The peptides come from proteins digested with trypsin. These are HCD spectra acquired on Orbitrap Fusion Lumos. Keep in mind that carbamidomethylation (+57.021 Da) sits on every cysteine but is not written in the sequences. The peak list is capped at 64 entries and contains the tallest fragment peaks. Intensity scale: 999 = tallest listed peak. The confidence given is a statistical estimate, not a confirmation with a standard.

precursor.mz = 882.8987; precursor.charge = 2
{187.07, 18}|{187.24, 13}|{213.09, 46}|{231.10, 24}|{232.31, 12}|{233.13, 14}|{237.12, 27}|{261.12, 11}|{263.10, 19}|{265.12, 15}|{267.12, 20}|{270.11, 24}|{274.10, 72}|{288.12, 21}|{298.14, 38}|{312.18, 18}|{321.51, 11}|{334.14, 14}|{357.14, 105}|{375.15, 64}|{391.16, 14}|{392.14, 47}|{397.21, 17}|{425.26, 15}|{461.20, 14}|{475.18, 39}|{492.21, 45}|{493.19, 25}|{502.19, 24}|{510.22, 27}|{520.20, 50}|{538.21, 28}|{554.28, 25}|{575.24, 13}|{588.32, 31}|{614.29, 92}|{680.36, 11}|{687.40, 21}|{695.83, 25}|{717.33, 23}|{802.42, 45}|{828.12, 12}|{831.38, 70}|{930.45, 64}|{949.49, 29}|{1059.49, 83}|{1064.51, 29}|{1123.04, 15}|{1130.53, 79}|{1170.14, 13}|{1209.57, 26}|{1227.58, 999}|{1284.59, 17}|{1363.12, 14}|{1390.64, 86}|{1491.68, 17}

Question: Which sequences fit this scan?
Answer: SGETYPAEVNYTFMR
How sure: 99%

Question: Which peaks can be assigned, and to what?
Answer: {"int(GE)": 187.07, "int(ET-H2O)": 213.09, "int(ET)": 231.10, "int(YP-CO)": 233.13, "int(TY-CO)": 237.12, "int(YP)": 261.12, "int(TY)": 265.12, "int(GET-H2O)": 270.11, "b3": 274.10, "int(GET)": 288.12, "int(PAE)": 298.14, "b4-H2O": 357.14, "b4": 375.15, "int(PAEV)": 397.21, "int(YPAE)": 461.20, "a5": 510.22, "b5-H2O": 520.20, "b5": 538.21, "y4": 554.28, "y10++": 614.29, "y11++": 695.83, "y5": 717.33, "y6": 831.38, "y7": 930.45, "y8": 1059.49, "y9": 1130.53, "y10-H2O": 1209.57, "y10": 1227.58, "y11": 1390.64, "y12": 1491.68}

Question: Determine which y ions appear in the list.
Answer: y4, y5, y6, y7, y8, y9, y10, y11 and y12.

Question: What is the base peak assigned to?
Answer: The ion y10 gives the peak at m/z 1227.58; it corresponds to the last 10 residues (PAEVNYTFMR), charge 1+.